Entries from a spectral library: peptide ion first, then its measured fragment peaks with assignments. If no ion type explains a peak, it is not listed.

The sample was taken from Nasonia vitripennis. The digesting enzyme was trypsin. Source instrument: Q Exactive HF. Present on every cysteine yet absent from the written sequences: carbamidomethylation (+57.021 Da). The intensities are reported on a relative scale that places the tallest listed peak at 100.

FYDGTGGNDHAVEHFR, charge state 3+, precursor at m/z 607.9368
136.076 : 90 "immonium Y",
175.119 : 30 "y1",
230.077 : 8 "int ND",
283.143 : 100 "a2",
311.138 : 14 "b2",
322.188 : 11 "y2",
448.232 : 11 "y7²⁺",
459.246 : 20 "y3",
588.287 : 24 "y4",
619.787 : 27 "y11²⁺",
670.310 : 12 "y12²⁺",
687.355 : 24 "y5",
689.816 : 10 "y13-H2O²⁺",
698.820 : 45 "y13²⁺",
747.323 : 12 "y14-H2O²⁺",
747.829 : 19 "y14-NH3²⁺",
756.332 : 69 "y14²⁺",
758.392 : 26 "y6",
828.863 : 9 "y15-H2O²⁺",
837.866 : 17 "y15²⁺",
895.453 : 22 "y7",
1010.483 : 6 "y8"
Est. probability: 99%

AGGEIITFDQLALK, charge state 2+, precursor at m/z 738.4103
102.055 : 10 "immonium E",
120.081 : 27 "immonium F",
129.065 : 13 "b2",
129.102 : 27 "y1-H2O",
130.086 : 10 "y1-NH3",
147.113 : 24 "y1",
186.087 : 41 "b3",
244.092 : 47 "int GGE",
260.195 : 12 "y2",
287.134 : 30 "a4",
297.120 : 15 "b4-H2O",
300.155 : 18 "int GEI",
315.129 : 100 "b4",
331.232 : 26 "y3",
357.175 : 33 "int DQL",
400.218 : 46 "a5",
410.201 : 12 "b5-H2O",
428.213 : 58 "b5",
444.317 : 14 "y4",
541.298 : 8 "b6",
572.377 : 13 "y5",
687.407 : 15 "y6",
834.474 : 23 "y7",
935.518 : 63 "y8",
1048.600 : 40 "y9"
Est. probability: 99%

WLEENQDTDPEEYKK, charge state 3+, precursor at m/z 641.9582
136.076 : 9 "immonium Y",
147.112 : 20 "y1",
159.091 : 43 "immonium W",
226.081 : 7 "int EN-H2O",
227.102 : 8 "int PE",
243.107 : 9 "int NQ",
243.133 : 6 "int LE",
244.093 : 4 "int EN",
272.175 : 53 "a2",
275.207 : 9 "y2",
292.165 : 7 "int YK",
300.171 : 16 "b2",
356.146 : 12 "int PEE",
397.207 : 45 "y6²⁺",
438.271 : 14 "y3",
558.261 : 6 "b4",
567.313 : 12 "y4",
647.301 : 7 "int PEEYK",
655.271 : 7 "b5-NH3",
683.805 : 7 "y11²⁺",
696.352 : 10 "y5",
775.392 : 6 "y6-H2O",
793.407 : 100 "y6",
804.342 : 9 "y13-NH3²⁺",
812.847 : 9 "y13²⁺",
869.390 : 8 "y14²⁺",
908.434 : 18 "y7",
1009.480 : 28 "y8",
1124.503 : 20 "y9"
Est. probability: 99%